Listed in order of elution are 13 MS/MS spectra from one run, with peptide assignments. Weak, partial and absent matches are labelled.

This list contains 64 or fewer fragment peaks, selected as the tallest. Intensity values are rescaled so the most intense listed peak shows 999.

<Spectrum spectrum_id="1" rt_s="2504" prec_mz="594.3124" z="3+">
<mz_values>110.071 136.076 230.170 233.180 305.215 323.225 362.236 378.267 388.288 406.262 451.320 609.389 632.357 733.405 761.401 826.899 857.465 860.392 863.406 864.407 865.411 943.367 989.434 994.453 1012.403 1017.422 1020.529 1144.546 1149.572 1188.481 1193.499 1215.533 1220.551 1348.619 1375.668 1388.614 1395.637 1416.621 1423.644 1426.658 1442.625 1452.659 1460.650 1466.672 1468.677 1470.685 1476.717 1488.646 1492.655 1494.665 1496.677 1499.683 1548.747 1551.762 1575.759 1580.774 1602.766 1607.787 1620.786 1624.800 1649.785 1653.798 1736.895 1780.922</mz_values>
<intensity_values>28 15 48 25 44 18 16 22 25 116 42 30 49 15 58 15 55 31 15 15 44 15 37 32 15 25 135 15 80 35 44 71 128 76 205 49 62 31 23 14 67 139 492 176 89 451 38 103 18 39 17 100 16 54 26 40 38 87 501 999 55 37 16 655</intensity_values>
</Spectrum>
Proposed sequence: (tmtpro)-TPEEYPESAK(tmtpro) with a sodium ion in place of a proton (+21.982 Da) (unlocalised)
ID confidence: 40%
Close rivals: something else, 60%
Ions assigned: {"1780.92": "parent", "1375.67": "y9", "1020.53": "y6", "406.26": "b1", "1149.57": "y7", "761.40": "b4", "857.47": "y5", "632.36": "b3", "305.22": "intact tag", "451.32": "y1", "609.39": "y3", "378.27": "a1", "136.08": "immonium Y", "733.41": "a4"}

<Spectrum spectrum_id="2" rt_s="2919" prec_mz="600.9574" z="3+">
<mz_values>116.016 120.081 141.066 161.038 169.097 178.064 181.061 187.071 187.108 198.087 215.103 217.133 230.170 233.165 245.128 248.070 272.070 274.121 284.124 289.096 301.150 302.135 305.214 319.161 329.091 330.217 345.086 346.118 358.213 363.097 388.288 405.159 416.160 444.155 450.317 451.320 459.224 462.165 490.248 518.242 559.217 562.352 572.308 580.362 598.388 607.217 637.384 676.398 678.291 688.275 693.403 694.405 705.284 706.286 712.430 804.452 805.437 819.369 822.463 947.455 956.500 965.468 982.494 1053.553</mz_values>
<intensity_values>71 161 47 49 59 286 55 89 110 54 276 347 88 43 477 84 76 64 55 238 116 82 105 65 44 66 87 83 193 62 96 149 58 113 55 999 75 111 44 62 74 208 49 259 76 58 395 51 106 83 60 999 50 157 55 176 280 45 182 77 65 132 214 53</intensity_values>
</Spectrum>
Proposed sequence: VDSC(cam)PFIC(cam)QGGEK(tmtpro)
ID confidence: 99%
Mods: carbamidomethylation on C4, carbamidomethylation on C8 and a TMTpro tag on K13
Mass error: -0.2 ppm
Share of listed intensity explained: 79%
Protein match: Microtubule-associated protein (Map4, A0A8I5ZRQ1)
Ions assigned: {"451.32": "y1", "694.41": "y4", "245.13": "internal PF", "637.38": "y3", "217.13": "internal PF-CO", "805.44": "y5-NH3", "215.10": "b2", "580.36": "y2", "289.10": "internal C(cam)Q", "982.49": "y6", "562.35": "y2-H2O", "358.21": "internal PFI", "822.46": "y5", "804.45": "y5-H2O", "120.08": "immonium F", "706.29": "b6", "405.16": "internal C(cam)PF", "965.47": "y6-NH3", "444.16": "b4-H2O", "462.17": "b4", "187.11": "a2", "678.29": "a6", "305.21": "intact tag", "187.07": "internal GE", "345.09": "internal DSC(cam)-H2O", "248.07": "internal SC(cam)", "346.12": "internal C(cam)QG", "688.28": "b6-H2O", "302.14": "b3", "559.22": "b5", "274.12": "internal IC(cam)", "518.24": "internal C(cam)PFI", "363.10": "internal DSC(cam)", "284.12": "b3-H2O", "676.40": "y4-H2O", "819.37": "b7"}

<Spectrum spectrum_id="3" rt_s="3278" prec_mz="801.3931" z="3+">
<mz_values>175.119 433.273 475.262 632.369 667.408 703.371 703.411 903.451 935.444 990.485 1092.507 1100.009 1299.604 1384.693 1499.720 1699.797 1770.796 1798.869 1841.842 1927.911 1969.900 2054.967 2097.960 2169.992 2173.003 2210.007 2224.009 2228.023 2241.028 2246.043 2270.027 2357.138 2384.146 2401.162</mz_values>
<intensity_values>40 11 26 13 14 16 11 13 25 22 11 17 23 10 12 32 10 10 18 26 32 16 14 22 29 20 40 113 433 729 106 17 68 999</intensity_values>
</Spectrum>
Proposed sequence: no reliable match

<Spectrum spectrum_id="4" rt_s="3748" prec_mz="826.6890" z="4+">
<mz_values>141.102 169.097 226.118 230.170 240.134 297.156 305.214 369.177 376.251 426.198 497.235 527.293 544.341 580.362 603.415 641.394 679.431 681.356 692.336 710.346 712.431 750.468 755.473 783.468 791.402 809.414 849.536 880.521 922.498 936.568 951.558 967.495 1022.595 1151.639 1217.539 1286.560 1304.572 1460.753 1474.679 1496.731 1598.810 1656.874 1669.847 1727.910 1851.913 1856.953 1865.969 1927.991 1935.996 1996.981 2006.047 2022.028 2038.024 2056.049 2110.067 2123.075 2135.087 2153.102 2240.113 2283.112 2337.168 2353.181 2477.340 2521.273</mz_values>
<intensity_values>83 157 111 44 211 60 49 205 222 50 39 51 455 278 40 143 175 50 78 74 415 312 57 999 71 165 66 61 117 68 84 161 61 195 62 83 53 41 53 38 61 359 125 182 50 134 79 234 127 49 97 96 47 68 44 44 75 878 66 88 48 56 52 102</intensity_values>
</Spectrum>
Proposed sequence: (tmtpro)-APAPAAPAAEPQAEAPVASSEQSVAVK(tmtpro)E with a sodium ion in place of a proton (+21.982 Da); the site is not settled
ID confidence: 90%
Protein match: Brain acid soluble protein 1 (Basp1, Q05175)
Ions assigned: {"783.47": "b6", "2153.10": "y18", "544.34": "b3", "712.43": "b5", "1656.87": "y13", "750.47": "y4", "580.36": "y2", "1927.99": "y16", "376.25": "b1", "240.13": "internal APA", "369.18": "internal PAAE", "1151.64": "b10", "1727.91": "y14", "679.43": "y3", "169.10": "internal PA", "641.39": "b4", "1856.95": "y15", "226.12": "internal PQ", "2521.27": "y22", "951.56": "b8", "141.10": "internal PA-CO", "2135.09": "y18-H2O", "2056.05": "y17", "936.57": "y6", "2240.11": "b21", "849.54": "y5", "1022.60": "b9", "880.52": "b7", "297.16": "internal PQA", "755.47": "a6", "2353.18": "y20", "426.20": "internal AEPQ", "305.21": "intact tag", "2038.02": "y17-H2O", "1460.75": "y11", "603.42": "internal AVK(tmtpro)", "497.24": "internal PQAEA"}

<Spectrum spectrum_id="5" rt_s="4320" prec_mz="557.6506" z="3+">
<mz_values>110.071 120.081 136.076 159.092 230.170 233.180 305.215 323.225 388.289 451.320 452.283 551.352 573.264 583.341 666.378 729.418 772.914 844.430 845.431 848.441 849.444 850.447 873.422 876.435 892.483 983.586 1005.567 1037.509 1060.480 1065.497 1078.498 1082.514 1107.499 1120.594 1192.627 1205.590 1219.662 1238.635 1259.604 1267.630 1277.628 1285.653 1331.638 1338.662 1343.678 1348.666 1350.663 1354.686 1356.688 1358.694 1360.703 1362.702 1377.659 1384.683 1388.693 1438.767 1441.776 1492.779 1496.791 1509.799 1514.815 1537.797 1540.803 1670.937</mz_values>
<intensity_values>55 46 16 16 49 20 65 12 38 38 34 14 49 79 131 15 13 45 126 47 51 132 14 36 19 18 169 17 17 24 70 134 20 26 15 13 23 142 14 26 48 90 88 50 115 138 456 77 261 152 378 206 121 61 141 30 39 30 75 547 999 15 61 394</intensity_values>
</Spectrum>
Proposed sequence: no peptide assigned

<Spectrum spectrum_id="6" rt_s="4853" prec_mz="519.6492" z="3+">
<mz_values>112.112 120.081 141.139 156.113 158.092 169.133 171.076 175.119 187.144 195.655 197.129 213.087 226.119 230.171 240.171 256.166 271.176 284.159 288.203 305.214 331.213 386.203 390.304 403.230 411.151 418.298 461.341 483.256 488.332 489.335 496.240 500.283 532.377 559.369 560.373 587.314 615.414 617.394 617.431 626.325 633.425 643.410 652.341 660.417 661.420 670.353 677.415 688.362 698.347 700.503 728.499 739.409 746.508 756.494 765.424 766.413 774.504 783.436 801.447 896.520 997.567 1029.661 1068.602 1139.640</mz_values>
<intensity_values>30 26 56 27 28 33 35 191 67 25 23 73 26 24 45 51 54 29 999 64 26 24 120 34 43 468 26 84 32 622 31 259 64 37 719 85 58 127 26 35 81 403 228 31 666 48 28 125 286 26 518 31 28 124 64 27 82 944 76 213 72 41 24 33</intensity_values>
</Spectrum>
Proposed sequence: (tmtpro)-IAATILT(-h2o)SPDLR
ID confidence: 80%
Close rivals: something else, 20%
Ions assigned: {"288.20": "y2", "783.44": "y7", "560.37": "b3", "661.42": "b4", "489.34": "b2", "418.30": "b1", "643.41": "b4-H2O", "500.28": "y4", "652.34": "y6-H2O", "896.52": "y8", "175.12": "y1", "756.49": "b5-H2O", "390.30": "a1", "587.31": "y5", "483.26": "y4-NH3", "774.50": "b5", "633.43": "a4", "213.09": "internal PD", "997.57": "y9", "765.42": "y7-H2O", "532.38": "a3", "305.21": "intact tag", "271.18": "y2-NH3", "670.35": "y6", "171.08": "internal T(-h2o)S", "403.23": "y3", "1139.64": "y11", "169.13": "internal LT(-h2o)-CO", "284.16": "internal LT(-h2o)S", "746.51": "a5", "158.09": "y1-NH3", "766.41": "y7-NH3", "461.34": "a2", "386.20": "y3-NH3", "1068.60": "y10", "197.13": "internal LT(-h2o)"}

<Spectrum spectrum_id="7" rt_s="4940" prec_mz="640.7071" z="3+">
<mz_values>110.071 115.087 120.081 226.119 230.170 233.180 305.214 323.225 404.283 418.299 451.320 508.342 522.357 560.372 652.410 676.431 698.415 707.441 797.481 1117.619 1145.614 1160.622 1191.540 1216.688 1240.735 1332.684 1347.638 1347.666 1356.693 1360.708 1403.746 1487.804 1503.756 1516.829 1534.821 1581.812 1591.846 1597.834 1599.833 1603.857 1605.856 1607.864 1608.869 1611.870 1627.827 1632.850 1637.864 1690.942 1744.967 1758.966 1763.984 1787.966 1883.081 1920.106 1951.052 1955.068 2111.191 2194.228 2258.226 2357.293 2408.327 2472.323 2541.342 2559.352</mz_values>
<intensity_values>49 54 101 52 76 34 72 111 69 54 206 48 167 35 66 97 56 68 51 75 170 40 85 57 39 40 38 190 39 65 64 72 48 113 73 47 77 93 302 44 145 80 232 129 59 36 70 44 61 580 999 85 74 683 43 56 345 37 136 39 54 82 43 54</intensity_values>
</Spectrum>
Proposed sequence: (tmtpro)-VLSGVSFEVPAGK(tmtpro) and a sodium ion in place of a proton (+21.982 Da), position not fixed by the fragments
ID confidence: 40%
Close rivals: something else, 60%
Ions assigned: {"1920.11": "parent", "451.32": "y1", "1145.61": "b8", "1516.83": "y12", "120.08": "immonium F", "676.43": "y4", "1117.62": "a8", "305.21": "intact tag", "404.28": "b1", "1403.75": "y11", "508.34": "y2", "1160.62": "y8"}

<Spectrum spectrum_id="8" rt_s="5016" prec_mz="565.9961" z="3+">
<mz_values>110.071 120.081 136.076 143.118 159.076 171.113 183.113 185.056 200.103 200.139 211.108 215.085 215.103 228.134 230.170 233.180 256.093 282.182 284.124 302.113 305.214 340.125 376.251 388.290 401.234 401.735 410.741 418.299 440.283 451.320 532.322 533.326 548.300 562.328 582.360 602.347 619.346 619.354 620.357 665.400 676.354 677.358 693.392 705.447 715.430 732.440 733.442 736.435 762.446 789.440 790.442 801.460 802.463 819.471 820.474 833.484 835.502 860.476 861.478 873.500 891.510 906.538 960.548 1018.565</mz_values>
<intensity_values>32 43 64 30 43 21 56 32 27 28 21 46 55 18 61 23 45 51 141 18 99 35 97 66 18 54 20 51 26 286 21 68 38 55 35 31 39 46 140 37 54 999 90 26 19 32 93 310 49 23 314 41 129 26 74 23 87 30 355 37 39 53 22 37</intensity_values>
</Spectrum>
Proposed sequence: (tmtpro)-AWDIAVAT(-h2o)MK(tmtpro)
ID confidence: 90%
Mods: a TMTpro tag on the N-terminus, dehydration on T8 and a TMTpro tag on K10
Mass error: -0.6 ppm
Share of listed intensity explained: 58%
Protein match: Peptidyl-prolyl cis-trans isomerase FKBP4 (Fkbp4, Q9QVC8)
Ions assigned: {"677.36": "b3", "861.48": "b5", "790.44": "b4", "736.44": "y4", "451.32": "y1", "305.21": "intact tag", "376.25": "b1", "835.50": "y5", "562.33": "b2", "906.54": "y6", "762.45": "a4", "215.09": "internal T(-h2o)M", "665.40": "y3", "582.36": "y2", "143.12": "internal AV-CO", "833.48": "a5", "960.55": "b6", "171.11": "internal AV", "302.11": "internal WD"}

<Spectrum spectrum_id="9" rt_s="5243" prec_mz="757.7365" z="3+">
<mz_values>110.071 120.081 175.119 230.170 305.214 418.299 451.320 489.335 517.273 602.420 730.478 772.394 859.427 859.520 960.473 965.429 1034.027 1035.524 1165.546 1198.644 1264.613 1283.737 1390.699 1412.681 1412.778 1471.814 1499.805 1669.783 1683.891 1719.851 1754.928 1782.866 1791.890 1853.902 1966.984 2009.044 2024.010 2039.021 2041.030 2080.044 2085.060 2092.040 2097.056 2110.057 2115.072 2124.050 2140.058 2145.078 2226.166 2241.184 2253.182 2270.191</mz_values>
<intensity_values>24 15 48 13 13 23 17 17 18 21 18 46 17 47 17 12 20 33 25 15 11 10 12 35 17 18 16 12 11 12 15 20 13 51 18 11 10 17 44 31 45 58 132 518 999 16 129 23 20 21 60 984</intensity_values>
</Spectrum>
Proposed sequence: (tmtpro)-LAIQEMVSLTSPSAPASSR with a sodium ion in place of a proton (+21.982 Da) (unlocalised)
ID confidence: 40%
Close rivals: something else, 60%
Ions assigned: {"1853.90": "y18", "175.12": "y1", "772.39": "y8", "2080.04": "b18-NH3", "418.30": "b1", "602.42": "b3", "1782.87": "y17", "517.27": "y5", "1471.81": "a11", "730.48": "b4", "489.34": "b2", "1412.78": "b10", "859.43": "y9", "960.47": "y10", "1499.81": "b11", "1754.93": "b14", "1198.64": "b8", "305.21": "intact tag", "1669.78": "y16", "1390.70": "y14", "1683.89": "b13"}

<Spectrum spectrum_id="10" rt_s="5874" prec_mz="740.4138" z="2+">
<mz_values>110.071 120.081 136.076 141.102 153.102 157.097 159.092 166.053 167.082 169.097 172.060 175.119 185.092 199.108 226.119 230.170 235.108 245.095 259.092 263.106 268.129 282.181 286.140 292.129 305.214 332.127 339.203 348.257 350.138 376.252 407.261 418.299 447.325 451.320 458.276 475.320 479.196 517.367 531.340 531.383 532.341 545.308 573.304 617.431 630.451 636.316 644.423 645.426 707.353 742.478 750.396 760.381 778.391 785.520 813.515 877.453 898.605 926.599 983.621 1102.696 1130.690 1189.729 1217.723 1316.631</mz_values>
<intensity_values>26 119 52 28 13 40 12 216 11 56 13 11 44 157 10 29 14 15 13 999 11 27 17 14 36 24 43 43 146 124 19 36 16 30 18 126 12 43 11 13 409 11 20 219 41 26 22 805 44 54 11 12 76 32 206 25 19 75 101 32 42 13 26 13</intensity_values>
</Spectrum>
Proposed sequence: (tmtpro)-AVGIPALGFSPM(ox)
ID confidence: 99%
Mods: a TMTpro tag on the N-terminus and oxidation on M12
Mass error: +0.2 ppm
Share of listed intensity explained: 87%
Termini: one end was not made by the enzyme
Ions assigned: {"263.11": "y2", "645.43": "b4", "532.34": "b3", "617.43": "a4", "166.05": "y1", "813.52": "b6", "199.11": "y2-CH4SO", "350.14": "y3", "475.32": "b2", "376.25": "b1", "120.08": "immonium F", "983.62": "b8", "926.60": "b7", "169.10": "internal PA", "742.48": "b5", "185.09": "internal SP", "339.20": "internal GIPA", "348.26": "a1", "1130.69": "b9", "157.10": "internal VG", "305.21": "intact tag", "1102.70": "a9", "785.52": "a6", "141.10": "internal PA-CO", "282.18": "internal IPA", "1217.72": "b10", "332.13": "y3-H2O", "573.30": "internal PALGFS", "898.61": "a7", "286.14": "y3-CH4SO", "447.33": "a2", "245.10": "y2-H2O", "235.11": "internal FS", "292.13": "internal GFS", "1189.73": "a10", "479.20": "y4-H2O", "167.08": "internal SP-H2O"}

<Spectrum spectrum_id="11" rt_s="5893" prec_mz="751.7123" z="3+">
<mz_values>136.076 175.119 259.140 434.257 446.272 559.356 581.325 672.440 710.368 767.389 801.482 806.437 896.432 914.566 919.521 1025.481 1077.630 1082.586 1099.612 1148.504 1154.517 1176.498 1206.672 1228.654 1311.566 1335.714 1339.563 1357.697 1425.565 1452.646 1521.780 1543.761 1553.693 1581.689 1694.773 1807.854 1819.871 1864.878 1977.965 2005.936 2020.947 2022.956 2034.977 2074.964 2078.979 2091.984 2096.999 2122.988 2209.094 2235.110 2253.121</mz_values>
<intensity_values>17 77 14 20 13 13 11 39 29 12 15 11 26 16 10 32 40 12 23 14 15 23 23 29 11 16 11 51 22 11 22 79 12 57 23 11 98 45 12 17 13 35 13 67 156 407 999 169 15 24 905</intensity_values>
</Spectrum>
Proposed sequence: (tmtpro)-EFEGEEEYLEILGITR + a sodium ion in place of a proton (+21.982 Da) (site open)
ID confidence: 90%
Protein match: Limbic system-associated membrane protein (Lsamp, Q62813)
Ions assigned: {"2253.12": "parent", "1819.87": "y15", "1543.76": "y13", "175.12": "y1", "1581.69": "b10", "1357.70": "y11", "1864.88": "b13", "1077.63": "y9", "672.44": "y6", "1025.48": "b6", "1228.65": "y10", "710.37": "b3", "896.43": "b5", "1176.50": "b7", "1694.77": "b11", "434.26": "b1", "136.08": "immonium Y", "914.57": "y8", "801.48": "y7", "1148.50": "a7", "259.14": "y2-NH3", "446.27": "y4", "559.36": "y5", "767.39": "b4", "1553.69": "a10", "1977.97": "b14", "1339.56": "b8", "1807.85": "b12", "581.33": "b2", "1311.57": "a8", "1452.65": "b9"}

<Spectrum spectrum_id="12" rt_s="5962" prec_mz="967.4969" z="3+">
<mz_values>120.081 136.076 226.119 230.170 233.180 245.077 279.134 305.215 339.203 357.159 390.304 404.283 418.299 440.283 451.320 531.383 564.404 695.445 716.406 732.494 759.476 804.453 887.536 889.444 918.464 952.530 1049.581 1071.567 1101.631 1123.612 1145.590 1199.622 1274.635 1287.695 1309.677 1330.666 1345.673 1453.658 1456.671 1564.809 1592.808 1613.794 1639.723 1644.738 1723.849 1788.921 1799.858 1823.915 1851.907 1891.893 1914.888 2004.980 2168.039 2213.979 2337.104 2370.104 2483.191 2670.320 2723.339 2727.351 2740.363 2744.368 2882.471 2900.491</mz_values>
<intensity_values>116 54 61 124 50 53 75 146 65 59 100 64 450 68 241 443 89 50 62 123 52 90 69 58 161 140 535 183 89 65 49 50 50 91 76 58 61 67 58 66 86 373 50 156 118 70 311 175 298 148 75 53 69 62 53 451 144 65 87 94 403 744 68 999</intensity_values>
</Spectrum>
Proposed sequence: (tmtpro)-LLPMQVDGEPWMQPPC(cam)MIK(tmtpro), carrying a sodium ion in place of a proton (+21.982 Da) at an undetermined site
ID confidence: 90%
Protein match: Diacylglycerol kinase gamma (Dgkg, P49620)
Ions assigned: {"2900.49": "parent", "1049.58": "y6", "2370.10": "y17", "418.30": "b1", "531.38": "b2", "1799.86": "y12", "1851.91": "b13", "451.32": "y1", "1823.92": "a13", "305.22": "intact tag", "2483.19": "y18", "952.53": "y5", "1723.85": "b12", "390.30": "a1", "564.40": "y2", "1101.63": "b7", "1592.81": "b11", "1309.68": "b9", "1914.89": "y13", "887.54": "b5", "1564.81": "a11", "357.16": "internal PMQ", "2337.10": "b17", "759.48": "b4", "695.45": "y3"}

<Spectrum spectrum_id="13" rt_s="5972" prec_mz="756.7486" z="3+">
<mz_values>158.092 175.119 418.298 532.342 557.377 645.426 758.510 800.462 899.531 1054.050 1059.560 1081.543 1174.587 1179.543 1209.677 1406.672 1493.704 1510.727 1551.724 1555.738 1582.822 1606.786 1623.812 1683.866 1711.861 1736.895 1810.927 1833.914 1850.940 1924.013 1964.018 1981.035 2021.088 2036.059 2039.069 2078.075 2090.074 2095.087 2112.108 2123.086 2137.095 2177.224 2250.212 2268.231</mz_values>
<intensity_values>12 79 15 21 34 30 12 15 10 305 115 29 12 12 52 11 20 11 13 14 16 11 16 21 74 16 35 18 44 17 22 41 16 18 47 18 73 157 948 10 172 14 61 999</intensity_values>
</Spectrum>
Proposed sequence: (tmtpro)-LNIISNLDC(cam)VNEVIGIR, carrying a sodium ion in place of a proton (+21.982 Da) at an undetermined site
ID confidence: 90%
Ions assigned: {"2268.23": "parent", "1059.56": "y9", "175.12": "y1", "1711.86": "b12", "1209.68": "b8", "1850.94": "y16", "1981.04": "b15", "1810.93": "b13", "557.38": "y5", "645.43": "b3", "1964.02": "b15-NH3", "1683.87": "a12", "532.34": "b2", "1493.70": "y13-NH3", "1833.91": "y16-NH3", "1924.01": "b14", "1582.82": "b11", "1736.90": "y15", "1623.81": "y14", "800.46": "y7", "418.30": "b1", "158.09": "y1-NH3", "1179.54": "y10-NH3", "758.51": "b4", "1406.67": "y12-NH3", "1510.73": "y13", "1606.79": "y14-NH3", "899.53": "y8"}

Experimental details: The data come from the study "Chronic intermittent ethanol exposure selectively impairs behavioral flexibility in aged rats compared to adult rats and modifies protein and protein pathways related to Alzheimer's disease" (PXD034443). Derived from Rattus norvegicus. Recorded for this sample: material: hippocampus; time: young adult (8 weeks old at start); tmt mix: ethanol gavage and water gavage rats; fraction: 14. Proteins were subjected to digestion with trypsin. Spectra from Q Exactive HF.